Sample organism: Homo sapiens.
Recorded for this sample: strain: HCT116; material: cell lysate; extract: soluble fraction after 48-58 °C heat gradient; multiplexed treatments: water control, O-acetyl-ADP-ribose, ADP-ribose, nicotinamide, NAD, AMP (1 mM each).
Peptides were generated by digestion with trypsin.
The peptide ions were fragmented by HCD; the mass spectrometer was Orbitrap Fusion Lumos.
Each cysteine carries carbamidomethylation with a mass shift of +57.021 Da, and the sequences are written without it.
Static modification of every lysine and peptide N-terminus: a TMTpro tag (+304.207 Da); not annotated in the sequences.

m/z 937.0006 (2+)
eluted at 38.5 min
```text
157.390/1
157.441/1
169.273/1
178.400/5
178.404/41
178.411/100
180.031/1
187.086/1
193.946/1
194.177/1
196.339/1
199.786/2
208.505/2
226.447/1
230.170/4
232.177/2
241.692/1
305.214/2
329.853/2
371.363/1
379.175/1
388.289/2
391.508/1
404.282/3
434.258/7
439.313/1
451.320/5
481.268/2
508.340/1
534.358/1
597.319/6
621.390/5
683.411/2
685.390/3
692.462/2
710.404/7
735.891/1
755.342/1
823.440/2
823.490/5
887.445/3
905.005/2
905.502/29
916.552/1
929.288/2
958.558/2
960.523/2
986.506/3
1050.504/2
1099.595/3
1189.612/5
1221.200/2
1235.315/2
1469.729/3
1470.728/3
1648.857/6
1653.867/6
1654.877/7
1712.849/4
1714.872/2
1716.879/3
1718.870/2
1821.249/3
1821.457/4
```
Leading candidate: EYILYSDSM(ox)K
Posterior probability: 90%
Theoretical neutral mass: 1871.9836 Da; Precursor mass error: +1.6 ppm; Matched intensity: 16%; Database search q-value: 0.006; Source protein: Sorting nexin-30 (SNX30, Q5VWJ9); Location: 329-338; Species: Homo sapiens; Neutral mass: 1871.987 Da
Marked peaks:
intact tag: 305.214
b1: 434.258
y1: 451.320
y2-CH4SO: 534.358
b2: 597.319
y3-CH4SO: 621.390
y3: 685.390
b3: 710.404
b4: 823.490
y5: 887.445
prec-CH4SO 2+: 905.005
y6-CH4SO: 986.506
y6: 1050.504
y7-CH4SO: 1099.595